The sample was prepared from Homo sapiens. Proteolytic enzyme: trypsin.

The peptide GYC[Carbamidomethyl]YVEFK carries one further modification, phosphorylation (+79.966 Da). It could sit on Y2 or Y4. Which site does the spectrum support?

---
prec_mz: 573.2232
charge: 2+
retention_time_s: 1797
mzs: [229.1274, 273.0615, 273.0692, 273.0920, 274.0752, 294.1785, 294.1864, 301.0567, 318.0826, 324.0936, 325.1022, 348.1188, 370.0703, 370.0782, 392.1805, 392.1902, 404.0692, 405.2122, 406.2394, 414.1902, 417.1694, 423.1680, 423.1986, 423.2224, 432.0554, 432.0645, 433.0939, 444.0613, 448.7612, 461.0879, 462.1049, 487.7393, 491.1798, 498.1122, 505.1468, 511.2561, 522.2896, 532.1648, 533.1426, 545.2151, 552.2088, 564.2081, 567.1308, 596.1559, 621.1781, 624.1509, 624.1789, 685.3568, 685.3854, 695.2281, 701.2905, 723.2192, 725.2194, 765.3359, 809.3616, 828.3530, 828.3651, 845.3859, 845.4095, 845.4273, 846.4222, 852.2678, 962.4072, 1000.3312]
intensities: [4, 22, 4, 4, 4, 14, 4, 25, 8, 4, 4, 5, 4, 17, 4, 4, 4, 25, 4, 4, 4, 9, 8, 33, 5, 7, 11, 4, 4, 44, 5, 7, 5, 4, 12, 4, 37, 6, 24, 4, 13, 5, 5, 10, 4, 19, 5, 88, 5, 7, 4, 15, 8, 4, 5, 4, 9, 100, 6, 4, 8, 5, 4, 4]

On the basis of b3 at 461.0879, y5 at 685.3568 and y6 at 845.3859, the site that fits is Y2, not Y4. The modified site is Y2, giving GY[Phospho]C[Carbamidomethyl]YVEFK.

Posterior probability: 0.99
Fragment annotation: a2 = 273.0615 | y2 = 294.1785 | b2 = 301.0567 | int YVE = 392.1805 | int Y[Phospho]C[Carbamidomethyl] = 404.0692 | y3-18 = 405.2122 | y6-18^2 = 414.1902 | int C[Carbamidomethyl]YV = 423.1680 | y6^2 = 423.1986 | y3 = 423.2224 | a3 = 433.0939 | b3 = 461.0879 | y4 = 522.2896 | int C[Carbamidomethyl]YVE = 552.2088 | prec-18^2 = 564.2081 | int Y[Phospho]C[Carbamidomethyl]Y = 567.1308 | a4 = 596.1559 | b4 = 624.1509 | y5 = 685.3568 | a5 = 695.2281 | b5 = 723.2192 | y6-17 = 828.3651 | y6 = 845.3859 | b6 = 852.2678